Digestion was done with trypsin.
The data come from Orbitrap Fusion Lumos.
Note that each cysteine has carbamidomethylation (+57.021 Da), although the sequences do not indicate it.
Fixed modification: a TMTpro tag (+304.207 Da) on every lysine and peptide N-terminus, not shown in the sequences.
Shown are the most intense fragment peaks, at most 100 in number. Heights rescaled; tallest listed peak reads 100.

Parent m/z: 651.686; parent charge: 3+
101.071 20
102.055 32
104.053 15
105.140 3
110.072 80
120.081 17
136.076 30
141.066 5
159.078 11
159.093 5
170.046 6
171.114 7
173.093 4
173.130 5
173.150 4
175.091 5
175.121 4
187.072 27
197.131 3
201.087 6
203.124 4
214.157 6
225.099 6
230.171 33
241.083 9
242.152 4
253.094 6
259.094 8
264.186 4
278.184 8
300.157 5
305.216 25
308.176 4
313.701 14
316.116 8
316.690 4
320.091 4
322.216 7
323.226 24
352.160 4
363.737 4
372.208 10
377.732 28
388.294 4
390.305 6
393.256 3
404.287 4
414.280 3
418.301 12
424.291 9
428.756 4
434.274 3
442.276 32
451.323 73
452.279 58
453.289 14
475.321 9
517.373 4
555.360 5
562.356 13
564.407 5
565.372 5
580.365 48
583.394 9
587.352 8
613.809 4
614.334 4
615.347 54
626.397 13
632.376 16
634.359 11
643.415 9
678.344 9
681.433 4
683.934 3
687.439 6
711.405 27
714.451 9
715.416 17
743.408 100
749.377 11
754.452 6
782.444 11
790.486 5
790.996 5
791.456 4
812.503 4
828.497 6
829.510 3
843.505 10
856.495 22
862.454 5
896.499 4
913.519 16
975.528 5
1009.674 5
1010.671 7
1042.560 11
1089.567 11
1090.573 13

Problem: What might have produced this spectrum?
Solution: FYQLGEEAMEK [99%]

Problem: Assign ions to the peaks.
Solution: {"b_3": 743.408, "y_1": 451.323, "b_1": 452.279, "b_2": 615.347, "y_2": 580.365, "immonium E": 102.055, "immonium Y": 136.076, "y_3": 711.405, "internal GE": 187.072, "whole tag": 305.216, "b_4": 856.495, "immonium Q": 101.071, "immonium F": 120.081, "a_3": 715.416, "b_5": 913.519, "immonium M": 104.053, "y_2-H2O": 562.356, "y_4": 782.444, "internal GE-CO": 159.078, "b_6": 1042.560, "internal EE-H2O": 241.083, "a_1": 424.291, "internal GEE": 316.116, "internal EE": 259.094, "a_2": 587.352, "internal LG": 171.114, "internal EA": 201.087, "a_4": 828.497, "internal QL-CO": 214.157, "internal LGE": 300.157, "internal EA-CO": 173.093, "b_5-NH3": 896.499, "internal QL": 242.152}

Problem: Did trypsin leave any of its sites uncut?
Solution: None.